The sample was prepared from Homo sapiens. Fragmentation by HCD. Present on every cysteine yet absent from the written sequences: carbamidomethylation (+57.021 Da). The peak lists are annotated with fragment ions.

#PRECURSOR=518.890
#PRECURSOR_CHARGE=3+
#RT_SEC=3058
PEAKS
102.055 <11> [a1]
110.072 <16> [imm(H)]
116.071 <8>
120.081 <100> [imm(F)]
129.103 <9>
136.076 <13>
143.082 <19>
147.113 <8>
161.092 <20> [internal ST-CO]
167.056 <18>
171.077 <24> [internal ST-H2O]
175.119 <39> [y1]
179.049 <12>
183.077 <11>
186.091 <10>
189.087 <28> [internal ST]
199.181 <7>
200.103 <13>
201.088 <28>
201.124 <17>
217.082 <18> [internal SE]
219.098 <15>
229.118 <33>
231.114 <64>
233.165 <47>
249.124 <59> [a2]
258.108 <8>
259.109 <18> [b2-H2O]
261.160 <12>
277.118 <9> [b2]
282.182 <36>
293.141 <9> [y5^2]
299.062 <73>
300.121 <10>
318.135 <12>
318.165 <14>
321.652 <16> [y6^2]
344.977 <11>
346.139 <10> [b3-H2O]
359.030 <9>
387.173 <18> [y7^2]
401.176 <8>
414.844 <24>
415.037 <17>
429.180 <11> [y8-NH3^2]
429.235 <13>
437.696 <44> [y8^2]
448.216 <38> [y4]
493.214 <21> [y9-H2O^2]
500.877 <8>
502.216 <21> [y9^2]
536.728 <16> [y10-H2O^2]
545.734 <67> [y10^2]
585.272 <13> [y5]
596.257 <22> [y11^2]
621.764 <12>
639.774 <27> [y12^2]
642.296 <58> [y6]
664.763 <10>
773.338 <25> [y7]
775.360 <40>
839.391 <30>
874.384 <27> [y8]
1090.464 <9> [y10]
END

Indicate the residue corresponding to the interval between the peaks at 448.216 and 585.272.
The spacing comes out at 137.056. That corresponds to histidine (H), residue mass 137.059.

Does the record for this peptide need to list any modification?
No modification to report.

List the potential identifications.
- EFSTSETMGHSADR (confidence 0.99)

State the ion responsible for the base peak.
m/z 120.081 = imm(F); the immonium ion of phenylalanine.